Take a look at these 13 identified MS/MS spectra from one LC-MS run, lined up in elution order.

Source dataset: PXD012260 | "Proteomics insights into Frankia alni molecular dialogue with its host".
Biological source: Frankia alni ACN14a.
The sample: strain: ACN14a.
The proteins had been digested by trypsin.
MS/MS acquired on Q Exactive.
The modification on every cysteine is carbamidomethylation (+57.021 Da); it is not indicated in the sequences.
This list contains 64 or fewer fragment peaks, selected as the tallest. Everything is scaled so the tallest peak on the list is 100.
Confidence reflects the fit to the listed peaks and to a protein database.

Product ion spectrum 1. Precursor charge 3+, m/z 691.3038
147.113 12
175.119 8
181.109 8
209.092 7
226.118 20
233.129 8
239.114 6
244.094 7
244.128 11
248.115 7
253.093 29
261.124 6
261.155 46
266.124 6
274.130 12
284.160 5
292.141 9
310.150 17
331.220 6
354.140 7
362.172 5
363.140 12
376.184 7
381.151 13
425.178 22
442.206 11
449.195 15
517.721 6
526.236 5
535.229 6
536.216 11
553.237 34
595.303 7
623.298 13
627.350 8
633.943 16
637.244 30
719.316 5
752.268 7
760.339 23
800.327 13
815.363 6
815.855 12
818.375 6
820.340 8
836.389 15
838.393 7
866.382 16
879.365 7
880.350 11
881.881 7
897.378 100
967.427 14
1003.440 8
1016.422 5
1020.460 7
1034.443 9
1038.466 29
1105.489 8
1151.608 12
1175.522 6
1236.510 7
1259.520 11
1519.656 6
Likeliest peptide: ATHDQPSVMAHPYTCDNK - 99%
Molecular formula: C86H130N26O30S2 | Theoretical neutral mass: 2070.8888 Da | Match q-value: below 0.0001 | Observed mass: 2070.890 Da
Assignments:
y7+ 897.378
y2+ 261.155
b5+ 553.237
b10+ 1038.466
int HD 253.093
y13++ 760.339
b4+ 425.178
int QP 226.118
b3+ 310.150
y16+++ 633.943
b8+ 836.389
y7++ 449.195
b9+ 967.427
int PSVMAH 623.298
int HDQ 381.151
y6+ 800.327
y1+ 147.113
y14-NH3++ 815.855
y7-NH3+ 880.350
y2-NH3+ 244.128
y4+ 536.216
y8+ 1034.443
b3-H2O+ 292.141
y9+ 1105.489
int PY-CO 233.129
int DQ 244.094
b10-H2O+ 1020.460
y10+ 1236.510
y3+ 376.184
y7-H2O+ 879.365
y15++ 881.881
int THD 354.140
int PY 261.124
b11+ 1175.522
b8-H2O+ 818.375
y14-H2O++ 815.363
int TH 239.114
b5-H2O+ 535.229
y8++ 517.721
y13+ 1519.656
int PYT 362.172
b7-H2O+ 719.316
int PSV 284.160
y8-H2O+ 1016.422

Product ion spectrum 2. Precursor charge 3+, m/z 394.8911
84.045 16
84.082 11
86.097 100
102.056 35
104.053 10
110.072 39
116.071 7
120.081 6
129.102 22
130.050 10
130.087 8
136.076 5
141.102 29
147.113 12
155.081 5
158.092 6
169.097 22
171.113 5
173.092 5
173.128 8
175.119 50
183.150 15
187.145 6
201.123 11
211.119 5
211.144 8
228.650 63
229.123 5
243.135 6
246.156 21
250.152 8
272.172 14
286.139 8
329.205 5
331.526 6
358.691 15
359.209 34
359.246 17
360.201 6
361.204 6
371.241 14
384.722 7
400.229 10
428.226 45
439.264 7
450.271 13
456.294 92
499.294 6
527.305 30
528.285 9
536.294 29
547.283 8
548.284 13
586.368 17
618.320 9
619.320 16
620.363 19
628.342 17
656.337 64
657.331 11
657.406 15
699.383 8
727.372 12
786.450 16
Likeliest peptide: ARAEVEAPLAR - 99%
Molecular formula: C50H87N17O16 | Theoretical neutral mass: 1181.6517 Da | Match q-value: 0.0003 | Observed mass: 1181.651 Da
Assignments:
Imm-L/I 86.097
y4+ 456.294
b6+ 656.337
y4++ 228.650
y1+ 175.119
b4+ 428.226
Imm-E 102.056
int AP-CO 141.102
int AP 169.097
y2+ 246.156
a6+ 628.342
Imm-E-H2O 84.045
int PL-CO 183.150
b7+ 727.372
a4+ 400.229
int PL 211.144
a7+ 699.383
y4-NH3+ 439.264
y1-NH3+ 158.092
b2-NH3+ 211.119
Looks chimeric with: IGDLEASKPVR/3 at m/z 395.56, with b2+ 171.113, b3+ 286.139, y3+ 371.241, y5+ 586.368, y6+ 657.406, y7+ 786.450

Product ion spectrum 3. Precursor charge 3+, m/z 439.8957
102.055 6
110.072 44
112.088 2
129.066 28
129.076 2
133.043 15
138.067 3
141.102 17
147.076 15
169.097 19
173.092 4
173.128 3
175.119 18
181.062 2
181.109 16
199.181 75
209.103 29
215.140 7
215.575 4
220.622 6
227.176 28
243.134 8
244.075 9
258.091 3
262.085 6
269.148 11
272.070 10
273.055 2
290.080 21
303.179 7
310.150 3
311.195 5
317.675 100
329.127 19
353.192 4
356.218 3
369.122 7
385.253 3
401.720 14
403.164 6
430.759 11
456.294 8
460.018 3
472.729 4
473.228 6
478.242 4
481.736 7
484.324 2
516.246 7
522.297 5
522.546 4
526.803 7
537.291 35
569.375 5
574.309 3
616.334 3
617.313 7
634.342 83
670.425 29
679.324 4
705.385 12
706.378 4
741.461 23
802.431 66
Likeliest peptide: LLECPAPPHQR - 99%
Molecular formula: C57H92N18O16S | Theoretical neutral mass: 1316.6659 Da | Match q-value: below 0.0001 | Observed mass: 1316.665 Da
Assignments:
y5++ 317.675
y5+ 634.342
a2+ 199.181
y7+ 802.431
Imm-H 110.072
y4+ 537.291
b2+ 227.176
int EC 290.080
int PA 169.097
int CPA 329.127
y1+ 175.119
int PA-CO 141.102
Imm-C(cam) 133.043
y7++ 401.720
y6+ 705.385
y4++ 269.148
int EC-H2O 272.070
int LE 243.134
int LE-CO 215.140
y8++ 481.736
y5-NH3+ 617.313
y2+ 303.179
b4+ 516.246
Imm-E 102.055
int LEC 403.164
int EC-CO 262.085
y3++ 220.622
y6++ 353.192
int CP 258.091
b3+ 356.218
Imm-R-NH3 112.088

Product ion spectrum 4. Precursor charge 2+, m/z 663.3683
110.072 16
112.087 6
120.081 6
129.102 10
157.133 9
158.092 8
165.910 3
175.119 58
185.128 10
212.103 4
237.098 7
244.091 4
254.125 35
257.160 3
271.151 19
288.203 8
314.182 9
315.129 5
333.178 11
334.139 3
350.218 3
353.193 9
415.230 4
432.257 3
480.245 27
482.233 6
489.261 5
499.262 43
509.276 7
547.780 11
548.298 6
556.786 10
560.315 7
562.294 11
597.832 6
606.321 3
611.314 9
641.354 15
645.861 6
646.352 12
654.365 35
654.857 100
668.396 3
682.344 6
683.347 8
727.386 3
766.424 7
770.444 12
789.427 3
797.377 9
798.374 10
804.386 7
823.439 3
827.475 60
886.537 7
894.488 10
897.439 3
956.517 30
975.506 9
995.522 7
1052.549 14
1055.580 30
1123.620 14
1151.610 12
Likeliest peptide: NRVEGPLGATGVR - 99%
Molecular formula: C55H96N20O18 | Theoretical neutral mass: 1324.7211 Da | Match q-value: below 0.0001 | Observed mass: 1324.722 Da
Assignments:
p-NH3++ 654.857
y9+ 827.475
y1+ 175.119
b4+ 499.262
b2-NH3+ 254.125
p-H2O++ 654.365
y10+ 956.517
y11+ 1055.580
b2+ 271.151
a12+ 1123.620
b11+ 1052.549
y8+ 770.444
b12+ 1151.610
b9+ 894.488
y3-NH3+ 314.182
b3-NH3+ 353.193
y1-NH3+ 158.092
b7+ 766.424
y6+ 560.315
b10+ 995.522
y12-NH3++ 597.832
Imm-R-NH3 112.087
b4-NH3+ 482.233
b10-H2O++ 489.261
y4-NH3+ 415.230
y4+ 432.257
b8+ 823.439
y2-NH3+ 257.160

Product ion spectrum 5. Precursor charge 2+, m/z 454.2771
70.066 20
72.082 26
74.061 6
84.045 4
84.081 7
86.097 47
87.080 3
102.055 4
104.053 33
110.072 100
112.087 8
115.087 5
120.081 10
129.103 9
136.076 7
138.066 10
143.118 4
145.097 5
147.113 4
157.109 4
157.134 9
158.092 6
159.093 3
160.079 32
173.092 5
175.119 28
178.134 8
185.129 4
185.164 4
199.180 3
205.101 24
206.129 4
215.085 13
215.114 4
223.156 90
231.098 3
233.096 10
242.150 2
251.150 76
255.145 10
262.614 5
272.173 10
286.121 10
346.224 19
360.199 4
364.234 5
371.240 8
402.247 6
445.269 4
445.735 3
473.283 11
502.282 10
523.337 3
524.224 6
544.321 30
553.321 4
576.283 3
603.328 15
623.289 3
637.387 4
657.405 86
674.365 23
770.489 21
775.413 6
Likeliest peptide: HLLAAGLGR - 99%
Molecular formula: C40H70N14O10 | Theoretical neutral mass: 906.5399 Da | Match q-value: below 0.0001 | Observed mass: 906.540 Da
Assignments:
Imm-H 110.072
a2+ 223.156
y7+ 657.405
b2+ 251.150
Imm-L/I 86.097
y6+ 544.321
y1+ 175.119
y8+ 770.489
b3-H2O+ 346.224
y5+ 473.283
int LA-CO 157.134
Imm-R-NH3 112.087
y4+ 402.247
y1-NH3+ 158.092
b3+ 364.234
p-H2O++ 445.269
y2-NH3+ 215.114
int LA 185.129
y1-H2O+ 157.109
int AGL 242.150

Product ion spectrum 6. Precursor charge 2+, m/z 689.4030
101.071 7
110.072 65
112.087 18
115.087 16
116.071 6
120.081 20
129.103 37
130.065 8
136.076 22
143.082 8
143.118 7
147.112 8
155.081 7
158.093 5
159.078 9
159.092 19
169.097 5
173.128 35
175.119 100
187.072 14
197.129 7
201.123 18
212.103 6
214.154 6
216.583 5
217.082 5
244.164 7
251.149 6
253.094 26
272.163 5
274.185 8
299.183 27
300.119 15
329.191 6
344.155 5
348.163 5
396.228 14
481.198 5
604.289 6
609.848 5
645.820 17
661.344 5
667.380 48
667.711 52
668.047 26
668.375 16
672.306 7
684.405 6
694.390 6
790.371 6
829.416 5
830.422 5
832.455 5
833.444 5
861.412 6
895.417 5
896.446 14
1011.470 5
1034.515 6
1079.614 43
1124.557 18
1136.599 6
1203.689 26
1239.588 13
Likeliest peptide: AARPGGLAPILADR - 90%
Molecular formula: C60H104N20O17 | Theoretical neutral mass: 1376.7888 Da | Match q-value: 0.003 | Observed mass: 1376.791 Da
Assignments:
y1+ 175.119
y6-NH3+ 667.380
y11+ 1079.614
b3+ 299.183
b13+ 1203.689
Imm-R-NH3 112.087
a2+ 115.087
int PGGLA 396.228
b2+ 143.082
int PGG 212.103
b8+ 694.390
y6+ 684.405
y1-NH3+ 158.093
y3-NH3+ 344.155
y12-NH3++ 609.848

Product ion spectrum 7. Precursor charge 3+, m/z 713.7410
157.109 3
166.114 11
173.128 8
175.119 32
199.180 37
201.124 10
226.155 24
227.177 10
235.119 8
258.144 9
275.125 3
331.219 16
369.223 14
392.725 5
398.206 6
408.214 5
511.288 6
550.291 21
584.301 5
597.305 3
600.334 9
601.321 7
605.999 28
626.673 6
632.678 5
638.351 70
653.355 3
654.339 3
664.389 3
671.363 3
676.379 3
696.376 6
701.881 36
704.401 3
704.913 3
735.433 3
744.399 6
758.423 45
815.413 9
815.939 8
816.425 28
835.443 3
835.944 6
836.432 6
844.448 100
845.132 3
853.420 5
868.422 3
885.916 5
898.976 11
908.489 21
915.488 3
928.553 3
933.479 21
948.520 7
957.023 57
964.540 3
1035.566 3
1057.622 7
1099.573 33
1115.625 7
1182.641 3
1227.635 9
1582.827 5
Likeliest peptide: LIPKGDLPAHLAELPQDRR - 99%
Molecular formula: C95H159N29O27 | Theoretical neutral mass: 2138.1960 Da | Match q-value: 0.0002 | Observed mass: 2138.201 Da
Assignments:
y15++ 844.448
y17+++ 638.351
y17++ 957.023
y13++ 758.423
a2+ 199.180
y12++ 701.881
y1+ 175.119
y16+++ 605.999
int PK 226.155
y16++ 908.489
y2+ 331.219
y2++ 166.114
b2+ 227.177
y14++ 815.939
int PKGD 398.206
int PKGDL 511.288
y6++ 392.725
y15-H2O++ 835.443
y5+ 671.363
y1-H2O+ 157.109
y11++ 653.355
Looks chimeric with: TVGAPSVGPGELTSR/2 at m/z 714.38, with b2+ 201.124, b3+ 258.144, y8+ 816.425, y9+ 915.488, y11+ 1099.573, y13+ 1227.635

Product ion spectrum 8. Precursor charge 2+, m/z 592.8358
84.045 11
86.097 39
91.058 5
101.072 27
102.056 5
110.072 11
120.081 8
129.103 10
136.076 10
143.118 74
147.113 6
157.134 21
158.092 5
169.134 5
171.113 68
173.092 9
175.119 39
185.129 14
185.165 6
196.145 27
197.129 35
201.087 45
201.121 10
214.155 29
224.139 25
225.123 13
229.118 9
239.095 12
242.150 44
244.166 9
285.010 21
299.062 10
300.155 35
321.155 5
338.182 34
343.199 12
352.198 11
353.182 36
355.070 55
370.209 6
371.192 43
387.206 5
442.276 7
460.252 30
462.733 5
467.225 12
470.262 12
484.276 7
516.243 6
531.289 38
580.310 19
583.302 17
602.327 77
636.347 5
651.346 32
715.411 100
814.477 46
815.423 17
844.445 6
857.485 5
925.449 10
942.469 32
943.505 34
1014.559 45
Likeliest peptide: AVAEVIAAGVER - 99%
Molecular formula: C51H89N15O17 | Theoretical neutral mass: 1183.6561 Da | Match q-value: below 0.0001 | Observed mass: 1183.657 Da
Assignments:
y7+ 715.411
y6+ 602.327
a2+ 143.118
b2+ 171.113
y8+ 814.477
y10+ 1014.559
int AE 201.087
b3+ 242.150
b4+ 371.192
y1+ 175.119
Imm-L/I 86.097
y5+ 531.289
b4-H2O+ 353.182
int VAE 300.155
y4+ 460.252
a3+ 214.155
b3-H2O+ 224.139
int IA-CO 157.134
int IA 185.129
b5+ 470.262
a4+ 343.199
Imm-E-H2O 84.045
int EV-CO 201.121
int AE-CO 173.092
int EV 229.118
y1-NH3+ 158.092
Imm-E 102.056
Looks chimeric with: QLQYALEYR/2 at m/z 592.31, with y2+ 338.182, b3+ 370.209, y3+ 467.225, y4+ 580.310, y5+ 651.346, y7+ 942.469

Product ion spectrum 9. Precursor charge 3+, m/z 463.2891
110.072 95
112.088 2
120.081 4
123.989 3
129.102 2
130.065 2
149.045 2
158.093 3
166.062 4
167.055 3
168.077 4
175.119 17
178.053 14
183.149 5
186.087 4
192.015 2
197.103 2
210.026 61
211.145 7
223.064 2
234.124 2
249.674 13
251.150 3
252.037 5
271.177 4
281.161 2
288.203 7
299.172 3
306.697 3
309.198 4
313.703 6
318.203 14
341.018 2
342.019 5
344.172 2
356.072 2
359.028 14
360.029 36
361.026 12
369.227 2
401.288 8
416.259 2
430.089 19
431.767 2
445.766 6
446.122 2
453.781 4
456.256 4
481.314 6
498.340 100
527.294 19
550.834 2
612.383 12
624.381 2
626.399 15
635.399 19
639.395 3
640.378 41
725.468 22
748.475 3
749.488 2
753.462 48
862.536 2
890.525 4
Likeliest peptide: GRLEAIIHPLIR - 99%
Molecular formula: C63H110N20O15 | Theoretical neutral mass: 1386.8460 Da | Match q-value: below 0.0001 | Observed mass: 1386.845 Da
Assignments:
y4+ 498.340
Imm-H 110.072
b7+ 753.462
b6+ 640.378
a7+ 725.468
b5+ 527.294
y5+ 635.399
y1+ 175.119
y5++ 318.203
y4++ 249.674
a6+ 612.383
y3+ 401.288
int PL 211.145
y2+ 288.203
b8++ 445.766
y4-NH3+ 481.314
int PL-CO 183.149
y2-NH3+ 271.177
b8+ 890.525
b4+ 456.256
int IH 251.150
y1-NH3+ 158.093
Imm-R-NH3 112.088
b2-NH3+ 197.103
b10++ 550.834

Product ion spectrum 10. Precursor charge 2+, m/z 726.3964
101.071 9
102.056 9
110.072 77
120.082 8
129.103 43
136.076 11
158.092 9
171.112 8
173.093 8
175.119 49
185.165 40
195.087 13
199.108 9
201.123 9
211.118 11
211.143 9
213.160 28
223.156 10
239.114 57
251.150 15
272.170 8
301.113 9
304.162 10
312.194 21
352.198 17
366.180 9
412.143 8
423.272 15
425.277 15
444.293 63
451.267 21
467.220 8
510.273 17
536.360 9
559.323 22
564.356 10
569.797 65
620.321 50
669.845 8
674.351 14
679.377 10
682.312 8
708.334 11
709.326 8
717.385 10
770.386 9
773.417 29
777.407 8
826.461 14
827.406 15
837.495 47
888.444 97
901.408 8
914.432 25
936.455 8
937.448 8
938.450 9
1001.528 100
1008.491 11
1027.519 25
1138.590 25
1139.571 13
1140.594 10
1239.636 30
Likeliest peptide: IVTHLDVDDVGIR - 99%
Molecular formula: C63H106N18O21 | Theoretical neutral mass: 1450.7780 Da | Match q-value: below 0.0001 | Observed mass: 1450.778 Da
Assignments:
y9+ 1001.528
y8+ 888.444
Imm-H 110.072
y10++ 569.797
y4+ 444.293
int TH 239.114
y11++ 620.321
y1+ 175.119
a2+ 185.165
y11+ 1239.636
y7+ 773.417
b2+ 213.160
y10+ 1138.590
y5+ 559.323
b4+ 451.267
int THL 352.198
a4+ 423.272
int HL 251.150
y6+ 674.351
int TH-CO 211.118
int HL-CO 223.156
p-H2O++ 717.385
b5+ 564.356
b6+ 679.377
int HLD 366.180
int VT 201.123
a5+ 536.360
y1-NH3+ 158.092
int GI 171.112

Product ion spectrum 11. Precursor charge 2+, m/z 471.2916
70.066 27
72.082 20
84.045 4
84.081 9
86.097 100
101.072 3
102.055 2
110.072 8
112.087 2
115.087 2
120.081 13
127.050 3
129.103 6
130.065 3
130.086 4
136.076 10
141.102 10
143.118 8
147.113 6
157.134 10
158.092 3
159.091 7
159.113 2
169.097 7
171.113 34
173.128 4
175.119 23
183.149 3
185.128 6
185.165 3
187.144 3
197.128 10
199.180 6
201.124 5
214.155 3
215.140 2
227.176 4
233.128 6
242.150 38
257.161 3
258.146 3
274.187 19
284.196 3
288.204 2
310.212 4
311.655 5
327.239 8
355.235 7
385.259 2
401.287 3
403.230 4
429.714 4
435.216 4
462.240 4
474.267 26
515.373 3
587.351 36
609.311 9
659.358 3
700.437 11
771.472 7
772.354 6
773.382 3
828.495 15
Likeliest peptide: LGALLAEVR - 99%
Molecular formula: C42H76N12O12 | Theoretical neutral mass: 940.5706 Da | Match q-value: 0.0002 | Observed mass: 940.569 Da
Assignments:
Imm-L/I 86.097
b3+ 242.150
y5+ 587.351
b2+ 171.113
y4+ 474.267
y1+ 175.119
Imm-V 72.082
y2+ 274.187
y8+ 828.495
y6+ 700.437
int AL-CO 157.134
a4+ 327.239
a2+ 143.118
y7+ 771.472
b4+ 355.235
int AL 185.128
int LL-CO 199.180
y3+ 403.230
Imm-E-H2O 84.045
int LL 227.176
y1-NH3+ 158.092
a3+ 214.155
y2-NH3+ 257.161
Imm-R-NH3 112.087
Imm-E 102.055

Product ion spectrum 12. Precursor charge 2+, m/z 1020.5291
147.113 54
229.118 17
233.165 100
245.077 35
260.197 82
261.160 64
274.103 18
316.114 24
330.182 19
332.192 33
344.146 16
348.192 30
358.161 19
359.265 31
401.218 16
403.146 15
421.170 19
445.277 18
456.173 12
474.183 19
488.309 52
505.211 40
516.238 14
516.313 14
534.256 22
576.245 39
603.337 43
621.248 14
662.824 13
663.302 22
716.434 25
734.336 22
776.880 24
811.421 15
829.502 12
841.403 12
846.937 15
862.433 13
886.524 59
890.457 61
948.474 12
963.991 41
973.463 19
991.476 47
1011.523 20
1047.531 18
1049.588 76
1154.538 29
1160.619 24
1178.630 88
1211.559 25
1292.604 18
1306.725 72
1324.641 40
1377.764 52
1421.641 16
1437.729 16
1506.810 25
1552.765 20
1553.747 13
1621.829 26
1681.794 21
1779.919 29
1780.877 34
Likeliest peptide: IFSADEAKEYGLIDEVIK - 99%
Molecular formula: C93H146N20O31 | Theoretical neutral mass: 2039.0463 Da | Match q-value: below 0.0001 | Observed mass: 2039.044 Da
Assignments:
a2+ 233.165
y10+ 1178.630
y2+ 260.197
y9+ 1049.588
y11+ 1306.725
b2+ 261.160
y16++ 890.457
y8+ 886.524
y1+ 147.113
y4+ 488.309
y12+ 1377.764
b9+ 991.476
y5+ 603.337
y17++ 963.991
b12+ 1324.641
int DE 245.077
b16+ 1780.877
y3+ 359.265
b3+ 348.192
b10+ 1154.538
y14+ 1621.829
y13+ 1506.810
b11+ 1211.559
y10-H2O+ 1160.619
b14++ 776.880
int ADE 316.114
b6+ 663.302
b7+ 734.336
b5+ 534.256
b15+ 1681.794
b14+ 1552.765
p-H2O++ 1011.523
b3-H2O+ 330.182
int FSAD 421.170
int IDE 358.161
b9-H2O+ 973.463
int SAD 274.103
int ID 229.118
int DEV 344.146
b4-H2O+ 401.218
b13+ 1437.729
int SADE 403.146
y15++ 846.937
y14++ 811.421
b8+ 862.433
b12++ 662.824
b15++ 841.403
y7+ 829.502

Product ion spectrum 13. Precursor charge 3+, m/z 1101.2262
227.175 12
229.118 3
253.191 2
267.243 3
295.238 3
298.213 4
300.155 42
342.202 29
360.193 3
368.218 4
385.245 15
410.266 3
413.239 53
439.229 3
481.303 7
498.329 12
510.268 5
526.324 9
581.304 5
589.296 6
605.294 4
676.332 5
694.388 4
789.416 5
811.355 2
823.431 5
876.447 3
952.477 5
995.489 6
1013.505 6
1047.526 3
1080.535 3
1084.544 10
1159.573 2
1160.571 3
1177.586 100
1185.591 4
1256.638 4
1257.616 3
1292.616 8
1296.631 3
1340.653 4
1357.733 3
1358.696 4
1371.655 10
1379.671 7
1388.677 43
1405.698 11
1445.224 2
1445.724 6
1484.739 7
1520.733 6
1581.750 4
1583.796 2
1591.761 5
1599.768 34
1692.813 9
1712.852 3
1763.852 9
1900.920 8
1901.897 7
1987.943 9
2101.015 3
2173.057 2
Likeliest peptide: LLDALPSGSYLALSHATADLDPGAEELAATYR - 99%
Molecular formula: C146H229N37O50 | Theoretical neutral mass: 3300.6514 Da | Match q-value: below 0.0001 | Observed mass: 3300.657 Da
Assignments:
y11+ 1177.586
b4+ 413.239
y27++ 1388.677
int LDA 300.155
b3+ 342.202
a4+ 385.245
a5+ 498.329
b2+ 227.175
y13+ 1405.698
y17+ 1763.852
y16+ 1692.813
y19+ 1987.943
b5+ 526.324
y12+ 1292.616
y18+ 1900.920
y27-H2O++ 1379.671
y28++ isotope 1445.724
y14+ 1520.733
y11++ 589.296
y7+ 823.431
y15+ 1591.761
y5+ 581.304
y4+ 510.268
y8+ 952.477
y6+ 694.388
int LAL 298.213
int PSGSYL 605.294
y10+ 1080.535
int LD 229.118
y25++ 1296.631
y11-NH3+ 1160.571
y3+ 439.229
y20+ 2101.015
y28++ 1445.224
y11-H2O+ 1159.573